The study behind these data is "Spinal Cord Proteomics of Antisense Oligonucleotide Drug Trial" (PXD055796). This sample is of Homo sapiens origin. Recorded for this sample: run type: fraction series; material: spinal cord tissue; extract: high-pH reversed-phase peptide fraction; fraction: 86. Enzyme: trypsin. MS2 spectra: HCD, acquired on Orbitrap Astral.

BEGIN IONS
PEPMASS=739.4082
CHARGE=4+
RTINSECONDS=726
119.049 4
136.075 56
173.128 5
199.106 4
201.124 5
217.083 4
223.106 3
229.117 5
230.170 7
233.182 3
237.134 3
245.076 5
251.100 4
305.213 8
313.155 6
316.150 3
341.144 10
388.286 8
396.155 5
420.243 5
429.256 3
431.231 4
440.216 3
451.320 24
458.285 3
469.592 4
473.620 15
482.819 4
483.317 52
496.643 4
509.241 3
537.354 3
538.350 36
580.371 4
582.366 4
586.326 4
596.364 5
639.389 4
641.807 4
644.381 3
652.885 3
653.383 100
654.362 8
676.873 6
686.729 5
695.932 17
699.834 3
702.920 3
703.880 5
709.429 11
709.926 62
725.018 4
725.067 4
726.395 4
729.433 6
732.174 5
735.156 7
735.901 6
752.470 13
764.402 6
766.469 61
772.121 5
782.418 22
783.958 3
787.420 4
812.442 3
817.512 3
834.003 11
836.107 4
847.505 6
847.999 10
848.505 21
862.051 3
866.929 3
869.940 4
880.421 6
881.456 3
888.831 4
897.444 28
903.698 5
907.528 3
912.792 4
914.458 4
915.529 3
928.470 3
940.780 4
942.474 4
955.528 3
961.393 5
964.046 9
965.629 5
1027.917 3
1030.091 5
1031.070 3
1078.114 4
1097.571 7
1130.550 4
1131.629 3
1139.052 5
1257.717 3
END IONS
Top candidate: (+304.21)-DLK(+304.21)PENLLYYSLDEDSK(+304.21)
Probability: 0.99
Molecular formula: C115[13C]21H215N23[15N]6O42
Calculated monoisotopic mass: 2953.6106 Da
Error: -2.3 ppm
Matched intensity: 62%
From protein: Calcium/calmodulin-dependent protein kinase type 1 (CAMK1, Q14012)
Ions assigned:
- imm. Y, 136.075
- int SL-CO, 173.128
- int SL, 201.124
- int DE-CO, 217.083
- int YS-CO, 223.106
- int LD, 229.117
- int DE, 245.076
- int YS, 251.100
- cleaved tag, 305.213
- int SLD, 316.150
- int PEN, 341.144
- b1, 420.243
- y5-H2O++, 440.216
- y1, 451.320
- b3++, 483.317
- y2, 538.350
- b5++, 596.364
- b6-H2O++, 644.381
- y3, 653.383
- b7++, 709.926
- p-NH3++++, 735.156
- y4-H2O, 764.402
- b8++, 766.469
- y4, 782.418
- b9++, 847.999
- y5-NH3, 880.421
- y5, 897.444
- b11-H2O++, 964.046
- b3, 965.629
- b13-H2O++, 1078.114
- y7, 1097.571